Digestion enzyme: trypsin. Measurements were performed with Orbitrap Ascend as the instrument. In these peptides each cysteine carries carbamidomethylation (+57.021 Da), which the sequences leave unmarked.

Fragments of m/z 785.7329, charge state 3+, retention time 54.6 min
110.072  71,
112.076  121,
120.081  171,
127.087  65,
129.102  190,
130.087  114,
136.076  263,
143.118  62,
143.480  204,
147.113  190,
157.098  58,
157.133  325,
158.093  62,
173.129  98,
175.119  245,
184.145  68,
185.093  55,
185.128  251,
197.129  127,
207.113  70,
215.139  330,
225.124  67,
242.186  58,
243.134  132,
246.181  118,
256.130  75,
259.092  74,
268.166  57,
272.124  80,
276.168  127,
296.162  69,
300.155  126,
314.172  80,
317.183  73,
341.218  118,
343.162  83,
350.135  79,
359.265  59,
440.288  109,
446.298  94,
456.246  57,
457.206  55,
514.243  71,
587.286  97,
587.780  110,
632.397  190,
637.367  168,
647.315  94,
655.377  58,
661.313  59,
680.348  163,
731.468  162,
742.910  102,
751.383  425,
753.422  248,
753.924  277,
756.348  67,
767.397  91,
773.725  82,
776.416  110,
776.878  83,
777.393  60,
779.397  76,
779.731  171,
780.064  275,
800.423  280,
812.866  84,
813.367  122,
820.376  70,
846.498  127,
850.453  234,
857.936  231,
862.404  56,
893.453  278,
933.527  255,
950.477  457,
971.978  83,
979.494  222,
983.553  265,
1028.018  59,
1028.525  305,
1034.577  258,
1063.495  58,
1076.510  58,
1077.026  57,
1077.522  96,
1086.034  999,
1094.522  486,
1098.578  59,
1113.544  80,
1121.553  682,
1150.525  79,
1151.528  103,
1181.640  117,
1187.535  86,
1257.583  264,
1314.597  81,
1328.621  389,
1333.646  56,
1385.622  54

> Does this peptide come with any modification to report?
Yes, this peptide has formylation on K4.

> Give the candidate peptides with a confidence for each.
IADK(fo)NADDRFFTSDVSVSLVK, probable

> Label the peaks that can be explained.
1086.034 -> y19^2; 1121.553 -> y20^2; 950.477 -> y17^2; 215.139 -> y4-NH3^2; 157.133 -> a2; 1028.525 -> y18^2; 800.423 -> y14^2; 893.453 -> y16^2; 780.064 -> p-NH3^3; 1034.577 -> y10; 933.527 -> y9; 185.128 -> b2; 857.936 -> y15^2; 632.397 -> y6; 129.102 -> y1-H2O; 147.113 -> y1; 779.731 -> p-H2O^3; 120.081 -> imm F; 731.468 -> y7; 846.498 -> y8; 300.155 -> b3; 813.367 -> b14^2+i; 246.181 -> y2; 1181.640 -> y11; 130.087 -> y1-NH3; 587.780 -> b10^2; 742.910 -> y13^2; 1077.522 -> y19-NH3^2; 446.298 -> y4; 812.866 -> b14^2; 343.162 -> internal ADK(fo); 272.124 -> internal DK(fo); 514.243 -> b9^2; 756.348 -> b7; 359.265 -> y3; 661.313 -> b11^2; 1077.026 -> y19-H2O^2; 456.246 -> b4; 862.404 -> b15^2; 457.206 -> internal ADK(fo)N

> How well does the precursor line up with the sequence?
The calculated m/z equals 785.7324; accordingly, the error equals +0.6 ppm.

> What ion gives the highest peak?
m/z 1086.034 is labelled y19^2, which refers to the last 19 residues (DKNADDRFFTSDVSVSLVK), charge 2+.